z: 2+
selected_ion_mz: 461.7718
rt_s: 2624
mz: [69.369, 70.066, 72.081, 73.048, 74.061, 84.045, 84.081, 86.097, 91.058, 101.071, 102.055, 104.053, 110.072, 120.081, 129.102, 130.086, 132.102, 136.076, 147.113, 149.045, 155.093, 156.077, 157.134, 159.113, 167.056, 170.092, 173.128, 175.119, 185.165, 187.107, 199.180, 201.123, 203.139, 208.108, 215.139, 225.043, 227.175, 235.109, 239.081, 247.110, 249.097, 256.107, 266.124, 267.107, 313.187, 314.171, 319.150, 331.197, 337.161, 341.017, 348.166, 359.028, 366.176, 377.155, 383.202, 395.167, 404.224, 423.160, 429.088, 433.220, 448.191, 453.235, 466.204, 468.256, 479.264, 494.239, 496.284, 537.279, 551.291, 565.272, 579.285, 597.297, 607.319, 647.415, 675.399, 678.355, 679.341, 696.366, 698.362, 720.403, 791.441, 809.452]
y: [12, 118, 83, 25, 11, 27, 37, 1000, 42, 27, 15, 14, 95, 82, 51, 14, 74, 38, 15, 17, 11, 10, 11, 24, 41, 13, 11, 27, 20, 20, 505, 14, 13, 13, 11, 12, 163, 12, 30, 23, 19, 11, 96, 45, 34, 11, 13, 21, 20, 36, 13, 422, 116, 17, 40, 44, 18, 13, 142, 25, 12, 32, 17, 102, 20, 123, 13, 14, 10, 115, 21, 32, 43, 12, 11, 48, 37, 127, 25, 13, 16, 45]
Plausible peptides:
  LLVEHQAI (0.99)
Modifications: none
Formula: C42H71N11O12
Theoretical neutral mass: 921.5284 Da
Share of listed intensity explained: 60%
Residues whose order the peaks leave open: none
Labelled peaks:
- 72.081: immonium V
- 84.045: immonium E-H2O
- 86.097: immonium L/I
- 101.071: immonium Q
- 102.055: immonium E
- 110.072: immonium H
- 132.102: y1
- 199.180: a2
- 203.139: y2
- 227.175: b2
- 249.097: int EH-H2O
- 266.124: int HQ
- 267.107: int EH
- 313.187: y3-H2O
- 314.171: y3-NH3
- 331.197: y3
- 337.161: int HQA
- 348.166: int VEH-H2O
- 366.176: int VEH
- 377.155: int EHQ-H2O
- 395.167: int EHQ
- 466.204: int EHQA
- 468.256: y4
- 479.264: int LVEH
- 579.285: y5-H2O
- 597.297: y5
- 678.355: y6-H2O
- 679.341: y6-NH3
- 696.366: y6
- 720.403: b6
- 791.441: b7
- 809.452: y7

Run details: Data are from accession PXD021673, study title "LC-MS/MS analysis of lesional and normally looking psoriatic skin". The biological material was derived from Homo sapiens. Label-free proteomics of skin biopsies comparing lesional and normally looking (uninvolved) skin of plaque psoriasis patients with skin of healthy volunteers. Each patient gave a paired lesional and uninvolved biopsy; volunteers gave one biopsy each (5 per group). Differentially expressed proteins were examined for metabolic changes and estrogen-responsive proteins. Proteolytic enzyme: trypsin. Acquired on Q Exactive with HCD.